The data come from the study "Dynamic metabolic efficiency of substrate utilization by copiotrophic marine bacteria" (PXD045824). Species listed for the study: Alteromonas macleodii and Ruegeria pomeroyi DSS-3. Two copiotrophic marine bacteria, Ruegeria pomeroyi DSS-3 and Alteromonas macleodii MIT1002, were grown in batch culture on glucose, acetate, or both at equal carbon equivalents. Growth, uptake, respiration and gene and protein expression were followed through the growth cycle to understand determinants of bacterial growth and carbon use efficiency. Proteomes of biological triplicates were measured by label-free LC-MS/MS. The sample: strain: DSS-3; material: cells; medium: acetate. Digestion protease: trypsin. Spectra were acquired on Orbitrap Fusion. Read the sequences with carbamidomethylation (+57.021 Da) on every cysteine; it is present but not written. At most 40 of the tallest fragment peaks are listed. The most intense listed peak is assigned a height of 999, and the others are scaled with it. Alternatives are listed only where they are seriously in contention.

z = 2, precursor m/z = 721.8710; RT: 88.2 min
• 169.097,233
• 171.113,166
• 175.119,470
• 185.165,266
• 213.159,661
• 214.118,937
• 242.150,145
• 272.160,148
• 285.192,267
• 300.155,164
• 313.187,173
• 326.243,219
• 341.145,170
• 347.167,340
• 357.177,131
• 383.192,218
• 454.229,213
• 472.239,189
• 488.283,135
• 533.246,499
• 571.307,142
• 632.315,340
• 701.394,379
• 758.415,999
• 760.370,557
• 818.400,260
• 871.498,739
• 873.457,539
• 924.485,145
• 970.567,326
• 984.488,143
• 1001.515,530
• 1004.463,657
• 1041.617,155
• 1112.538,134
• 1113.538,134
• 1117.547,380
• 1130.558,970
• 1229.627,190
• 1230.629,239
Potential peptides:
1. AAAVEQLQVWGDR [99%]
Calculated mass: 1441.7314 Da | Precursor error: -2.7 ppm | Cleavages seen: 9 of 12 | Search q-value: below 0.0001 | Protein match: Signal recognition particle receptor FtsY (ftsY, Q5LTS4) | Measured neutral mass: 1441.727 Da
Fragment ions: {"y9": 1130.558, "b3": 214.118, "y6": 760.370, "y7": 873.457, "y8": 1001.515, "y4": 533.246, "y1": 175.119, "y5": 632.315, "y3": 347.167, "a4": 285.192, "y10 isotope": 1230.629, "y10": 1229.627, "b4": 313.187, "internal AV": 171.113, "internal QL": 242.150, "y8-NH3": 984.488, "y9-NH3": 1113.538, "y9-H2O": 1112.538, "internal VEQ": 357.177}
Likely co-fragmented peptide: ADITAVIGPTISQR/2 at m/z 721.40, with b3 300.155, b5 472.239, b6 571.307, y6 701.394, y7 758.415, y8 871.498, y9 970.567